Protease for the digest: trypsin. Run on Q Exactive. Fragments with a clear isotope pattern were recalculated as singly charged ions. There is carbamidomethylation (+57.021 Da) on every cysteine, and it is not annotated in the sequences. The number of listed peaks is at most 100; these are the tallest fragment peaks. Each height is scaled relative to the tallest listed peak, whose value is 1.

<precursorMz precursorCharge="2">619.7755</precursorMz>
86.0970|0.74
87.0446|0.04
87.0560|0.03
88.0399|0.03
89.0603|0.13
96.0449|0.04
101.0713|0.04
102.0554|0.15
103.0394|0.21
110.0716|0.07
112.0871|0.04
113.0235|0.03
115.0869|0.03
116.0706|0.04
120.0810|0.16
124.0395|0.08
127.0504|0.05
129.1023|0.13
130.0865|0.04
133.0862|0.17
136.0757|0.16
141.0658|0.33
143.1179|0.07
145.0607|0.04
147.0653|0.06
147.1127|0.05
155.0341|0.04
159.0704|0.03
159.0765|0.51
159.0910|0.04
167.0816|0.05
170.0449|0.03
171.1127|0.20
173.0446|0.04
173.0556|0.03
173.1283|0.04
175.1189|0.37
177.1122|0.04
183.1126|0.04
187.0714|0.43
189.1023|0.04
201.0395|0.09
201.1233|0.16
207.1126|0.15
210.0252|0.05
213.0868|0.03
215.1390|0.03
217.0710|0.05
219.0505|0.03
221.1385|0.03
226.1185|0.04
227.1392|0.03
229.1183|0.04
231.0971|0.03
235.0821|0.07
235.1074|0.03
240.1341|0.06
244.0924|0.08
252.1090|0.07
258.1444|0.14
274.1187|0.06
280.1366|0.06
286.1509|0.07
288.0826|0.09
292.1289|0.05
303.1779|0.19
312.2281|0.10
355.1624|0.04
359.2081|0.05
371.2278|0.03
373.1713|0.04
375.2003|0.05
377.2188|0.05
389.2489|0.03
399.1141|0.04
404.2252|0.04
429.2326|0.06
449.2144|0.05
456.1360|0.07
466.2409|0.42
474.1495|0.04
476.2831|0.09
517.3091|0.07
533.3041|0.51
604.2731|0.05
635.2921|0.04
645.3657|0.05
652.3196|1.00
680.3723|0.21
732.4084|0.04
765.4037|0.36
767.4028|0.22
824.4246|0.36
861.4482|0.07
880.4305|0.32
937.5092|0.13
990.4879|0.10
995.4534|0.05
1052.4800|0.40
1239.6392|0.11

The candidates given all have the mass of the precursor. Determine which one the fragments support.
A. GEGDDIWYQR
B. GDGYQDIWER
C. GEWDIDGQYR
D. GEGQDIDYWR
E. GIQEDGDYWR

Chosen: A (GEGDDIWYQR). b and y ions that find a matching peak: 11 for A, 2 for B, 4 for C, 5 for D and 2 for E.

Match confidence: 99%
Peak annotations: 86.0970 -> immonium L/I, 88.0399 -> immonium D, 101.0713 -> immonium Q, 102.0554 -> immonium E, 112.0871 -> immonium R-NH3, 136.0757 -> immonium Y, 145.0607 -> int(GD-CO), 159.0765 -> a2+, 159.0910 -> immonium W, 173.0556 -> int(GD), 175.1189 -> y1+, 187.0714 -> b2+, 201.1233 -> int(DI-CO), 229.1183 -> int(DI), 244.0924 -> b3+, 286.1509 -> y2-NH3+, 288.0826 -> int(GDD), 292.1289 -> int(YQ), 303.1779 -> y2+, 449.2144 -> y3-NH3+, 456.1360 -> b5-H2O+, 466.2409 -> y3+, 474.1495 -> b5+, 635.2921 -> y4-NH3+, 652.3196 -> y4+, 765.4037 -> y5+, 880.4305 -> y6+, 995.4534 -> y7+, 1052.4800 -> y8+